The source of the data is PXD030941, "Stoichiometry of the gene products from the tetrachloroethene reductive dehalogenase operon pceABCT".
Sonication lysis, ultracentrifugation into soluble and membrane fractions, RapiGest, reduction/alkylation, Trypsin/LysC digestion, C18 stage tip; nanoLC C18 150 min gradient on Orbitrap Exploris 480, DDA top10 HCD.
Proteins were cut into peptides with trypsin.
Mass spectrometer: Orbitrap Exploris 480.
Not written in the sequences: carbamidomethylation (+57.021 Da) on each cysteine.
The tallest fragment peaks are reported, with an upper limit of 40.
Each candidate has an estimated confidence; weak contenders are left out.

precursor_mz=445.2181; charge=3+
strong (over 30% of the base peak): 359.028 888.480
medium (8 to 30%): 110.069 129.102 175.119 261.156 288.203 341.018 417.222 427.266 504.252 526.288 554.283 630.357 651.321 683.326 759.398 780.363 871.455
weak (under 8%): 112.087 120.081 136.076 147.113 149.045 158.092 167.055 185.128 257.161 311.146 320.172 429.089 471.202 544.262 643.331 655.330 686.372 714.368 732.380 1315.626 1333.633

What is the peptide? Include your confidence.
RYPHEFSGGQR
Certainty: confident
Also possible: none

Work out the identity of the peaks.
immonium H 110.069
immonium R-17 112.087
immonium F 120.081
immonium Y 136.076
y1-17 158.092
y1 175.119
b2 320.172
b3 417.222
y5 504.252
a4 526.288
b4 554.283
y6 651.321
a5 655.330
b5 683.326
y7 780.363
precursor 1333.633

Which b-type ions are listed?
b2, b3, b4 and b5.

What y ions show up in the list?
y1, y5, y6 and y7.

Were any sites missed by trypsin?
The missed-cleavage count is 1, with no cut after R1.

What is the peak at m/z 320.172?
Ion: b2. m/z: 320.172. Corresponds to the first 2 residues (RY), charge 1+.